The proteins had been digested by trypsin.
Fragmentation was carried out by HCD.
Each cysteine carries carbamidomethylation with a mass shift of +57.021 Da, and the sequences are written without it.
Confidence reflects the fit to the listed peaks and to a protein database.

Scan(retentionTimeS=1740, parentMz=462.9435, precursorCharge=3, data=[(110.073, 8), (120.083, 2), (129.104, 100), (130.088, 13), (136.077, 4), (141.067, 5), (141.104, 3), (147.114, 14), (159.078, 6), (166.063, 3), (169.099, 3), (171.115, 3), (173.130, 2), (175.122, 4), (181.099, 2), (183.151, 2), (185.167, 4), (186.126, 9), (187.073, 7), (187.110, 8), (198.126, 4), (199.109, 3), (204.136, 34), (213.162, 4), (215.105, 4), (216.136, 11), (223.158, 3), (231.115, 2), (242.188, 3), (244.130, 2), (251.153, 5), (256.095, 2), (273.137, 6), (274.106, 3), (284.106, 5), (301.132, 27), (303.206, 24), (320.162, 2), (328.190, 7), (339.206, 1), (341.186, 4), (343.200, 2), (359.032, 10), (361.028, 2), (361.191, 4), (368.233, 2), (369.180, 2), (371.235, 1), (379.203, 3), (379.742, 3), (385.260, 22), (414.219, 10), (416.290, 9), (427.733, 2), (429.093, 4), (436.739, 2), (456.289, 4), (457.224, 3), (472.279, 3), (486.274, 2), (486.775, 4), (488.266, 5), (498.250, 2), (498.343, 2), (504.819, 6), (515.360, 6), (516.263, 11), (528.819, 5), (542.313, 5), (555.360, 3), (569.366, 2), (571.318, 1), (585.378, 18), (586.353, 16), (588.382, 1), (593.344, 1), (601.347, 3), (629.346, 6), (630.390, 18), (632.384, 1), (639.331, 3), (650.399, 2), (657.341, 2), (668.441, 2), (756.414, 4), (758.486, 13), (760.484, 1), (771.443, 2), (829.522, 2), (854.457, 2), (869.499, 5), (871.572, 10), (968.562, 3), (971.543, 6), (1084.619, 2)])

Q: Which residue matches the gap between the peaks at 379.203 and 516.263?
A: A difference of 137.060 is observed; it matches histidine (H), residue mass 137.059.

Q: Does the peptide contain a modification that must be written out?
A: No.

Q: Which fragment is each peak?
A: y1 +K 147.114; y2 +G 204.136; y3 +V 303.206; y4 +I 416.290; y5 +V 515.360; y6 +D 630.390; y7 +K 758.486; y7++ 379.742; y8 +L 871.572; y9++ +H 504.819; y10++ +Y 586.353; y11++ +K 650.399; b2 +SK 216.136; b3 +Y 379.203; b4 +H 516.263; b5 +L 629.346; b7++ +KD 436.739; b8 +V 971.543; b8++ 486.274; b9 +I 1084.619; y1-H2O 129.104; y1-NH3 130.088; y2-H2O 186.126; y2-NH3 187.110; y7-NH3++ 371.235; b2-H2O 198.126; b2-NH3 199.109; b3-H2O 361.191; b3-H2O++ 181.099; b4-H2O 498.250; b7-H2O 854.457; b7-H2O++ 427.733; a4 488.266; a5 601.347; internal-VI-CO 185.167; internal-VI 213.162; internal-DV 215.105; internal-HL-CO 223.158; internal-LK 242.188; internal-KD 244.130; internal-HL 251.153; internal-YH-CO 273.137; internal-YH 301.132; internal-DVI 328.190; internal-KDV 343.200; internal-YHL 414.219; internal-LKDV 456.289; internal-KYHL 542.313; immonium H 110.073; immonium Y 136.077

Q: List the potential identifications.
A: SKYHLKDVIVGK
Match probability: 0.99
Next best: none in contention

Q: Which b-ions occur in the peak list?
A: b2, b3, b4, b5, b7, b8 and b9.

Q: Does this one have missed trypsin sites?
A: 2, after K2 and K6.